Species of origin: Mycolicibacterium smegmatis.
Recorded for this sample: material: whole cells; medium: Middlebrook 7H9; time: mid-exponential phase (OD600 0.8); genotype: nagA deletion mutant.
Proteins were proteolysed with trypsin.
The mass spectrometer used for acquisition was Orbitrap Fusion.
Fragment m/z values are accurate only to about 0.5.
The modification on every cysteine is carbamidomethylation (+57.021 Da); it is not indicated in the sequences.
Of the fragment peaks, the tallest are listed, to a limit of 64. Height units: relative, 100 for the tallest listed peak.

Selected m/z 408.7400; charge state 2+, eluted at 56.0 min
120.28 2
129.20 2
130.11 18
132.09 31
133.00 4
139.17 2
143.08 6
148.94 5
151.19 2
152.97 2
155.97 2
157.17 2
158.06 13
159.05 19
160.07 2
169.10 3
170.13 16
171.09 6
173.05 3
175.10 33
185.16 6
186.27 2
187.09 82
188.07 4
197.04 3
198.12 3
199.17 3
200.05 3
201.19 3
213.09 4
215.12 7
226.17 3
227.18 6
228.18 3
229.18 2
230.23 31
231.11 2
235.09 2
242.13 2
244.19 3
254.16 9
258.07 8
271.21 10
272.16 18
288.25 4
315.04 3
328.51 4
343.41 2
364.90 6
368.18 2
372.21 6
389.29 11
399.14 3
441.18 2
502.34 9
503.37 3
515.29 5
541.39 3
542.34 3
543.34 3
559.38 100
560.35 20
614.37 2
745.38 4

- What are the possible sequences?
  1. AWGLTIR (high)

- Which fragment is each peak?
  175.10 (y1), 288.25 (y2), 389.29 (y3), 502.34 (y4), 559.38 (y5), 745.38 (y6), 258.07 (b2), 158.06 (y1-NH3), 372.21 (y3-NH3), 541.39 (y5-H2O), 542.34 (y5-NH3), 230.23 (a2), 271.21 (y2-NH3 or y5-H2O++), 159.05 (imm W), 503.37 (y4 isotope), 560.35 (y5 isotope)

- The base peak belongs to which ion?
  Peak m/z 559.38 -> y5: the last 5 residues (GLTIR), charge 1+.

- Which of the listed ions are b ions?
  b2.